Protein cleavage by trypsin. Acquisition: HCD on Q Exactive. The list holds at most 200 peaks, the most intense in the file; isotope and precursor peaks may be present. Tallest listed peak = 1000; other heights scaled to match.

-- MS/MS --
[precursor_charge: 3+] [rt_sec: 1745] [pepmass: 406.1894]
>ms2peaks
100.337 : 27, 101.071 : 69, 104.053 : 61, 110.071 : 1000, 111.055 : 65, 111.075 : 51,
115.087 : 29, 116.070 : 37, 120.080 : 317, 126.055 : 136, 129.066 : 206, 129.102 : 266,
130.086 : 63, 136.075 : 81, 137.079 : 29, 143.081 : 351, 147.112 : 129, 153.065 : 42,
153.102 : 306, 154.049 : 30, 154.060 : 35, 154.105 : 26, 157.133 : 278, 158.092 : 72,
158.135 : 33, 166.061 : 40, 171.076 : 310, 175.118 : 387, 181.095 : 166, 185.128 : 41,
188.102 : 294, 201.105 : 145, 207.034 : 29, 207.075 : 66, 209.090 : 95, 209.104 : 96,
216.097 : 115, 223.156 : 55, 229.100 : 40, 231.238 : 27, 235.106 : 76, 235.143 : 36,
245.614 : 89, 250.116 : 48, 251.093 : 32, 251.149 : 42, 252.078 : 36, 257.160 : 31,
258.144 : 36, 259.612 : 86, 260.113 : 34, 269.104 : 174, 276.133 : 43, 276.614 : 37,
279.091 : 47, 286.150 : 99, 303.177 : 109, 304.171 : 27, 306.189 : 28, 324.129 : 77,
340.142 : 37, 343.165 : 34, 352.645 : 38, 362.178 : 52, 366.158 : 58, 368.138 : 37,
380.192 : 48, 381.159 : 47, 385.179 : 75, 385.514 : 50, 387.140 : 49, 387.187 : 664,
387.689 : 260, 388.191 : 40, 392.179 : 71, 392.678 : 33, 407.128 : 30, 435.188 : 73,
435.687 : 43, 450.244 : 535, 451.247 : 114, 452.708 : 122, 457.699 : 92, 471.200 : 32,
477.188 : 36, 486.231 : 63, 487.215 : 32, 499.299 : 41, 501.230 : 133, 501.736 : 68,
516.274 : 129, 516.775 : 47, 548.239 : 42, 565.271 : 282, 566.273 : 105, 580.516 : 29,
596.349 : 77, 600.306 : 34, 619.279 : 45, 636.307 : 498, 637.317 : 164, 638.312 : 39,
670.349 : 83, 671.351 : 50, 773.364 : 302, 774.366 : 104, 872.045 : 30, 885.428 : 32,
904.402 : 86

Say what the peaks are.
110.071  imm. H
387.187  y6^2+
450.244  y3
636.307  y5
175.118  y1
120.080  imm. F
773.364  y6
188.102  a2
565.271  y4
387.689  y6^2+ iso1
269.104  int(MH)
201.105  int(PM-CO)
501.230  y8^2+
452.708  y7^2+
216.097  b2
451.247  y3 iso1
303.177  y2
566.273  y4 iso1
774.366  y6 iso1
286.150  y2-NH3
209.104  int(HA)
904.402  y7
324.129  int(HAD)
158.092  y1-NH3
101.071  imm. Q
501.736  y8^2+ iso1
104.053  imm. M
366.158  int(PMH)
111.075  imm. H iso1
619.279  y5-NH3
276.133  int(FQ)
548.239  y4-NH3
229.100  int(PM)
388.191  y6^2+ iso2
340.142  int(MHA)
471.200  int(HADF)

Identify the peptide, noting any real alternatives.
1) NTPMHADFQR | 99%